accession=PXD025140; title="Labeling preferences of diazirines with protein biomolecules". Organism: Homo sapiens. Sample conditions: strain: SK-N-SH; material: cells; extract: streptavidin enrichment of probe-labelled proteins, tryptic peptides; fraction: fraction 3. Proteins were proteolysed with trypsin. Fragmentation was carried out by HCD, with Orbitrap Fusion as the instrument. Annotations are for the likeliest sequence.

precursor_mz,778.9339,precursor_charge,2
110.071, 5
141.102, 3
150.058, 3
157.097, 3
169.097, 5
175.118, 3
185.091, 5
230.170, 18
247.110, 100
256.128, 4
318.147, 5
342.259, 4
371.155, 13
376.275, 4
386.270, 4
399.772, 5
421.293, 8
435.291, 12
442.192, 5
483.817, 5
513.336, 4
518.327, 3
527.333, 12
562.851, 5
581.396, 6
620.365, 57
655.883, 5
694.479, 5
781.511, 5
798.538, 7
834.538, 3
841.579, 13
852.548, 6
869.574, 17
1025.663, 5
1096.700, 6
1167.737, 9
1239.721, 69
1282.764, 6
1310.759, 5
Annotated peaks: 247.11 (y2), 1239.72 (b10), 620.37 (b10^2), 230.17 (cleaved tag), 869.57 (b6), 371.16 (internal PSAD), 841.58 (a6), 527.33 (b8^2), 435.29 (b6^2), 798.54 (b5), 852.55 (b6-NH3), 581.40 (b3-NH3), 1282.76 (a11), 483.82 (b7^2), 1310.76 (b11), 169.10 (internal AP), 655.88 (b11^2), 318.15 (y3), 694.48 (b4-NH3), 442.19 (internal PSADA), 781.51 (b5-NH3), 562.85 (b9^2), 185.09 (internal PS), 386.27 (b1), 256.13 (internal SAP), 157.10 (internal PS-CO), 518.33 (b8-H2O^2), 150.06 (y1), 141.10 (internal AP-CO)
Sequences that fit: {"[+229.1629]-RVIISAPSADAPM": "99%"}
Monoisotopic mass: 1555.8595 Da; Matched intensity: 88%; Cleavages seen: 9 of 12; From protein: Glyceraldehyde-3-phosphate dehydrogenase (GAPDH, P04406); Measured neutral mass: 1555.853 Da; Order not shown by the fragments: V2-S5